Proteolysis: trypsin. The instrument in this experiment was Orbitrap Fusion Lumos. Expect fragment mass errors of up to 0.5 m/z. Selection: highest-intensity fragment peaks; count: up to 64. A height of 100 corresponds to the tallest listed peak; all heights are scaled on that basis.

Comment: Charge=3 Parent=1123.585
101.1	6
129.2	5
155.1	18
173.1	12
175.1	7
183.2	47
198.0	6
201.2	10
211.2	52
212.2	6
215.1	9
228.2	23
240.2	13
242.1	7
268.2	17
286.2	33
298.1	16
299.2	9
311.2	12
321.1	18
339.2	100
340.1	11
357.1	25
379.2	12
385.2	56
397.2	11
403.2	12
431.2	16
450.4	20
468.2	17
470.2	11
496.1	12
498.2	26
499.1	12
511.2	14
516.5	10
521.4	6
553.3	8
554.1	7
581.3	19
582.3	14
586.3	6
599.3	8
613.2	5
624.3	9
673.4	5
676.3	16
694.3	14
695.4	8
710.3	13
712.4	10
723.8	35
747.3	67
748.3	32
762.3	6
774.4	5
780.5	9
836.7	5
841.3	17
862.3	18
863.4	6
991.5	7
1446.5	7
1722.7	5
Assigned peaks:
175.1,y1
450.4,y3
676.3,y5
747.3,y6
862.3,y7
553.3,y9(2+)
1446.5,y12
723.8,y12(2+)
780.5,y13(2+)
1722.7,y14
101.1,b2(2+)
298.1,b3
521.4,b5-H2O
173.1,a2
511.2,a5
748.3,y6 iso1
863.4,y7 iso1
Sequences that fit:
  SLPLQPGMVITIEPGIYIPEDDKDAPEKFR (0.90)
Formula: C153H242N36O47S; Calculated mass: 3367.7374 Da; Explained intensity: 27%; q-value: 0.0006; Neutral mass: 3367.733 Da; Residues whose order the peaks leave open: S1-L2, L4-I16, P19-D21, D22-K23, P26-E27, K28-F29